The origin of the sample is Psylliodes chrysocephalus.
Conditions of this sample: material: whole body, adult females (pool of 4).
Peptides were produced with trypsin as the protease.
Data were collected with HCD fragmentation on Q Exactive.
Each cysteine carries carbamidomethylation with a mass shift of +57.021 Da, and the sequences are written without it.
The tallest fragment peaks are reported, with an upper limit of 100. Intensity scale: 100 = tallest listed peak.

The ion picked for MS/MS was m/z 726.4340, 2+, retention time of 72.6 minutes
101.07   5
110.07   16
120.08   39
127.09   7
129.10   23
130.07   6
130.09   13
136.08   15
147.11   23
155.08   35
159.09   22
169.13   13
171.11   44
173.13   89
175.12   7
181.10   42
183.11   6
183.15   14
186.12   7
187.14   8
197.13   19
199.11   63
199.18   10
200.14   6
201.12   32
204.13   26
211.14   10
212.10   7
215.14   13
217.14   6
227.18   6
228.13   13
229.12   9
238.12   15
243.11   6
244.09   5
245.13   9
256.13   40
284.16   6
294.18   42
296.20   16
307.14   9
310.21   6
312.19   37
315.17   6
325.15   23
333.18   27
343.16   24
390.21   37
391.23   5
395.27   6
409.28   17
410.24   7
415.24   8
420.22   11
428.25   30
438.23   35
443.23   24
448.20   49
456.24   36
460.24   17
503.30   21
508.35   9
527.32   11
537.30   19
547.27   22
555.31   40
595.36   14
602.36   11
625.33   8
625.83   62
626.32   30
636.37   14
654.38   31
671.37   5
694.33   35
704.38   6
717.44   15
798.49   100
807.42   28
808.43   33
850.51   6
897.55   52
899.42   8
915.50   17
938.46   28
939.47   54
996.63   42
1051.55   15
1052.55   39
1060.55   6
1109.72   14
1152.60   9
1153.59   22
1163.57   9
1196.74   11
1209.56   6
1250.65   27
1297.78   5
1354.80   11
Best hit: PGTSLVVPVVLWGK, 99%
Mods: none | Calculated mass: 1450.8548 Da | Mass error: -0.9 ppm | Explained intensity: 41% | Cleavages seen: 12 of 13 | Protein match: WD repeat-containing protein 7 (PSYICH_LOCUS11457, A0A9P0GC98) | Location: 2-15 | Organism: Psylliodes chrysocephalus | Measured neutral mass: 1450.853 Da
Matched peaks: {"y1": 147.11, "y2": 204.13, "y3": 390.21, "y4": 503.30, "y5": 602.36, "y7": 798.49, "y8": 897.55, "y9": 996.63, "y10": 1109.72, "y11": 1196.74, "y12": 1297.78, "y13": 1354.80, "b2": 155.08, "b3": 256.13, "b4": 343.16, "b5": 456.24, "b6": 555.31, "b7": 654.38, "b9": 850.51, "y1-H2O": 129.10, "y1-NH3": 130.09, "y2-H2O": 186.12, "b3-H2O": 238.12, "b4-H2O": 325.15, "b5-H2O": 438.23, "b6-H2O": 537.30, "b7-H2O": 636.37, "a2": 127.09, "a3": 228.13, "a4": 315.17, "a5": 428.25, "a6": 527.32, "precursor-H2O^2": 717.44, "internal-VVP": 296.20, "internal-VVPV": 395.27, "internal-LVVP": 409.28, "imm(W)": 159.09}